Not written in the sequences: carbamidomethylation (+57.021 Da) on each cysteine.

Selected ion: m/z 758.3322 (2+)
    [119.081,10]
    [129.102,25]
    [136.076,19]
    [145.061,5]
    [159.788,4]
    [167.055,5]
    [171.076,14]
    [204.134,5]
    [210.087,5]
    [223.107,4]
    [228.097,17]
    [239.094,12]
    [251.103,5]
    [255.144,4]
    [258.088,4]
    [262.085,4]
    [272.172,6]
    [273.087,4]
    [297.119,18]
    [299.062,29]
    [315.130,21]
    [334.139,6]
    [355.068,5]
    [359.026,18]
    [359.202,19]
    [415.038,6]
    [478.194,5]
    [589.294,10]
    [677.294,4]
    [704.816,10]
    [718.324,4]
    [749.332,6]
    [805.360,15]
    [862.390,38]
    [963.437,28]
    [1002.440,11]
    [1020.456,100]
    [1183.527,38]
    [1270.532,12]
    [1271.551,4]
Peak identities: 136.076 is Y immonium, 145.061 is b2+, 223.107 is SY-CO internal, 228.097 is b3-H2O+, 251.103 is SY internal, 255.144 is y2-NH3+, 272.172 is y2+, 315.130 is b4-H2O+, 359.202 is y3+, 478.194 is b5-H2O+, 589.294 is y5+, 677.294 is y13-H2O++, 718.324 is y6+, 749.332 is parent-H2O++, 805.360 is y7+, 862.390 is y8+, 963.437 is y9+, 1002.440 is y10-H2O+, 1020.456 is y10+, 1183.527 is y11+, 1270.532 is y12+
Top candidate: GSTSYGTGSETESPR
Estimated probability: 0.99
Mods: none
Error: +0.9 ppm
Explained intensity: 66%
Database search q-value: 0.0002
Taxon: Homo sapiens
Specificity: one end was not made by the enzyme

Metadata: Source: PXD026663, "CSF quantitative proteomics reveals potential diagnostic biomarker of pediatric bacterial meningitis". Species of origin: Homo sapiens. Sample details: material: cerebrospinal fluid. Enzyme: trypsin. Mass spectrometer used: Q Exactive. Processing: isotope clusters collapsed and converted to charge 1; other peaks left as measured.